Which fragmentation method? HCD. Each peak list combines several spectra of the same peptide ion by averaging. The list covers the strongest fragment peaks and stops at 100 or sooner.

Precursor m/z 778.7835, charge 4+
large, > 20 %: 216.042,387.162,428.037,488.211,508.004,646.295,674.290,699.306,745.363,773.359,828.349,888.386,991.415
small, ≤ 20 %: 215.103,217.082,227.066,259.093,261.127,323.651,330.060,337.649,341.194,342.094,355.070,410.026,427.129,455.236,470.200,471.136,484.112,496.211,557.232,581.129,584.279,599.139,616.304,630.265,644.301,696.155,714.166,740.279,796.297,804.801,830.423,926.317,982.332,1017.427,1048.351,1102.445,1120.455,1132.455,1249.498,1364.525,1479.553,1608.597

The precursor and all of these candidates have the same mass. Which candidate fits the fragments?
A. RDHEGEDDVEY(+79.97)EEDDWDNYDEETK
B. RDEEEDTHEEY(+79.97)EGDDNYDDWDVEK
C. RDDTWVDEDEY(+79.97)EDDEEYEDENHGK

Answer: C (RDDTWVDEDEY(+79.97)EDDEEYEDENHGK). Matched b and y ions: 0 for A, 0 for B and 24 for C.

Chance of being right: 0.99
What each peak is:
  674.290 b5
  888.386 b7
  773.359 b6
  488.211 b4
  991.415 y8
  828.349 y7
  699.306 y6
  745.363 a6
  216.042 imm(Y(ph))
  387.162 b3
  646.295 a5
  1120.455 y9
  217.082 internal DT
  1132.455 b9
  584.279 y5
  1017.427 b8
  1479.553 y12
  341.194 y3
  455.236 y4
  1249.498 y10
  926.317 y14^2+
  215.103 internal VD
  1364.525 y11
  337.649 b5^2+
  740.279 y12^2+
  1048.351 y16^2+
  804.801 y13^2+
  1608.597 y13
  1102.445 y9-H2O
  982.332 y15-NH3^2+
  496.211 y8^2+
  470.200 b4-H2O
  259.093 internal EE